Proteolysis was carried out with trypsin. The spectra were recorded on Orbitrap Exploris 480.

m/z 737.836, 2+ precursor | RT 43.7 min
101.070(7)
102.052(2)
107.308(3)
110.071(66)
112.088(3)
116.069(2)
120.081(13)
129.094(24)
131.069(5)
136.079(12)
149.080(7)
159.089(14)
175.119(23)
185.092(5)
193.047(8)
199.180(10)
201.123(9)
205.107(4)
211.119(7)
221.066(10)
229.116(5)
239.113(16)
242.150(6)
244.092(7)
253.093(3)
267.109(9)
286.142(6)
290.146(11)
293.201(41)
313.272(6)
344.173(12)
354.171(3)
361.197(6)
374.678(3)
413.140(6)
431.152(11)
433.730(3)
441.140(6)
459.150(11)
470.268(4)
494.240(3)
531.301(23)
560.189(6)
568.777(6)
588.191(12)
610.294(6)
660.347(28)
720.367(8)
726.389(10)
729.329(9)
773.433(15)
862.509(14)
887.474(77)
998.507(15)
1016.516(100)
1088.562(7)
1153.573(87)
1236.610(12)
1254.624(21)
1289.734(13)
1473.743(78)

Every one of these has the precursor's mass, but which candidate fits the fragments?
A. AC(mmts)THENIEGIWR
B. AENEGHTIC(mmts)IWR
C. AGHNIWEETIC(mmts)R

A. For the b and y ions, the match counts are 11 for A, 2 for B and 1 for C.

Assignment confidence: highly likely, 90%
Ion assignments: 175.119 [y1] | 361.197 [y2] | 531.301 [y4] | 660.347 [y5] | 773.433 [y6] | 887.474 [y7] | 1016.516 [y8] | 1153.573 [y9] | 1254.624 [y10] | 459.150 [b4] | 588.191 [b5] | 344.173 [y2-NH3] | 998.507 [y8-H2O] | 568.777 [y9-NH3^2] | 1236.610 [y10-H2O] | 441.140 [b4-H2O] | 193.047 [a2] | 431.152 [a4] | 211.119 [int(TH-CO)] | 239.113 [int(TH)] | 244.092 [int(EN)] | 267.109 [int(HE)] | 110.071 [immonium H] | 112.088 [immonium R-NH3]